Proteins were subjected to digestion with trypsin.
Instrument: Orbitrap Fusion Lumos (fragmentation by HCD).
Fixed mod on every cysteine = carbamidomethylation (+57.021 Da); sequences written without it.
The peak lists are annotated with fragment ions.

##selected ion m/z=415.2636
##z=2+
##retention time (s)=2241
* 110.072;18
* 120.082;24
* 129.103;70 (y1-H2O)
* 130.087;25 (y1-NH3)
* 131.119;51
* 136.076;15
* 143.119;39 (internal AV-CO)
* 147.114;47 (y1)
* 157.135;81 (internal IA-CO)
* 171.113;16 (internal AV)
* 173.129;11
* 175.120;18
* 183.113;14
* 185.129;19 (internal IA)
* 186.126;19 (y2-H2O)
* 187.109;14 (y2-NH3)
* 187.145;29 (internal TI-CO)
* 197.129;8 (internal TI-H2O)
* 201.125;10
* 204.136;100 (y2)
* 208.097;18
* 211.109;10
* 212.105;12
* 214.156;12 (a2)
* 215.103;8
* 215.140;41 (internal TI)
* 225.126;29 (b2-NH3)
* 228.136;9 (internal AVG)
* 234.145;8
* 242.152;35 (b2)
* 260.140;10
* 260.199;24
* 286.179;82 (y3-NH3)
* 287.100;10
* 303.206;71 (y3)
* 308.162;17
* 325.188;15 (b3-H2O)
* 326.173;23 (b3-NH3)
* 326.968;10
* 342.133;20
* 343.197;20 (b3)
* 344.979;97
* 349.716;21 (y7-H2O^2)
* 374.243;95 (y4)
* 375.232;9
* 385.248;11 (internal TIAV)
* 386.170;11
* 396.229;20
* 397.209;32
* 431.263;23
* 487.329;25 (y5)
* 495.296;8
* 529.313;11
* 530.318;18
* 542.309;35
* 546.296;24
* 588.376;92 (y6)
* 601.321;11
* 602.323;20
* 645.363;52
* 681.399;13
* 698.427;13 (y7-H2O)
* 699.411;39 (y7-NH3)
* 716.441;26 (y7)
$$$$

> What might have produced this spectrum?
  IQTIAVGK - 0.99

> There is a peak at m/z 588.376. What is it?
The peak at m/z 588.376 belongs to y6, i.e. the last 6 residues (TIAVGK), charge 1+.

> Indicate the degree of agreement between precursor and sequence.
The calculated value is m/z 415.2607, and the resulting error is +6.9 ppm.

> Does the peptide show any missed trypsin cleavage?
No, none.